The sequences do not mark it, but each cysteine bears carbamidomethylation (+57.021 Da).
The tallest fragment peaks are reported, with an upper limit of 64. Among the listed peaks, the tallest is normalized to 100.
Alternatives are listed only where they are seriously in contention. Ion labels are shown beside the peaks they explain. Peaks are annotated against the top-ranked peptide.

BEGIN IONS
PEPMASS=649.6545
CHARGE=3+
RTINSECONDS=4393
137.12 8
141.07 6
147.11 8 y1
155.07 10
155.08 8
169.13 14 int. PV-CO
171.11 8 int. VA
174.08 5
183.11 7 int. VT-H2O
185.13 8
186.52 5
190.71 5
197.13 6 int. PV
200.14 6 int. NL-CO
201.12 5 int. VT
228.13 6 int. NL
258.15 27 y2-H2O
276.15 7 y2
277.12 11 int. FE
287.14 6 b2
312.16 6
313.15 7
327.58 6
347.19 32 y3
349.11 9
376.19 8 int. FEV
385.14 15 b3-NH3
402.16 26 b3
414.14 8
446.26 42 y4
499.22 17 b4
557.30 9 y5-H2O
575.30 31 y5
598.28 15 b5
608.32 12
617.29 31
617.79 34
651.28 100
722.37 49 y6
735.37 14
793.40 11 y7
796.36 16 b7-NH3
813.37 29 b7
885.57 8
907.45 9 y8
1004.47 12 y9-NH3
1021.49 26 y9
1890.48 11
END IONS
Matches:
#1 [Carbamyl]-KDDPVTNLNNAFEVAEK: 99%
Modified residues: carbamylation on the N-terminus | Monoisotopic mass: 1945.9381 Da | Error: +1.8 ppm | Backbone bonds with an ion: 14 of 16 | Protein: Alpha-actinin-4 (ACTN4, O43707) | Measured neutral mass: 1945.942 Da

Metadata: Species of origin: Homo sapiens. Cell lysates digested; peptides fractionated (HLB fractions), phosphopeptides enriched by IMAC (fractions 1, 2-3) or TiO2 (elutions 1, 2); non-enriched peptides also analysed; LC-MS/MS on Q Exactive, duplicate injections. The sample: material: cultured colon cancer cells; method: Q Exactive LC-MS/MS. Cleavage enzyme: trypsin. Peptide fragmentation: HCD.